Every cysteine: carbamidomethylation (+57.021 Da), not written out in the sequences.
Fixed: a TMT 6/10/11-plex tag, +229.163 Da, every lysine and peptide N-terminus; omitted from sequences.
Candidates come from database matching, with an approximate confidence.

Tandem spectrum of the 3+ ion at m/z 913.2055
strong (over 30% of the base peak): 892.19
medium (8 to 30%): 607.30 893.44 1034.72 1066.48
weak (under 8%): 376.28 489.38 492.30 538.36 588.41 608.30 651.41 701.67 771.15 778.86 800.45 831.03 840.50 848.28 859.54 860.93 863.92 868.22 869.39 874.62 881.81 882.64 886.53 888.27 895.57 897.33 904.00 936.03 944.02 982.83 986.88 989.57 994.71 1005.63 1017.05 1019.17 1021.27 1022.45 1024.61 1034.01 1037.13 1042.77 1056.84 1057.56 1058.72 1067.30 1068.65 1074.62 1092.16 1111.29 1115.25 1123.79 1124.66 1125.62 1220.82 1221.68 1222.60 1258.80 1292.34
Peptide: FDDPGLMLM(+15.99)GFKPLVLLK (possible, 50%); else FDDPGLM(+15.99)LMGFKPLVLLK (possible, 50%)
The fragments leave the site open.
Protein: X-ray repair cross-complementing protein 6 (XRCC6, P12956)
Protein positions: 340-357
Taxon: Homo sapiens
Explained peaks for the leading candidate: y1 at 376.28; b2 at 492.30; b3 at 607.30; b3 13C at 608.30; y6-H2O at 893.44; b14++ at 1019.17; y15++ at 1066.48; b15++ at 1068.65; y16++ at 1123.79

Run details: Source species: Homo sapiens. Sample details: fraction: 18. The proteins underwent trypsin digestion. Instrument and fragmentation method: Orbitrap Fusion Lumos, CID. Expect fragment mass errors of up to 0.5 m/z.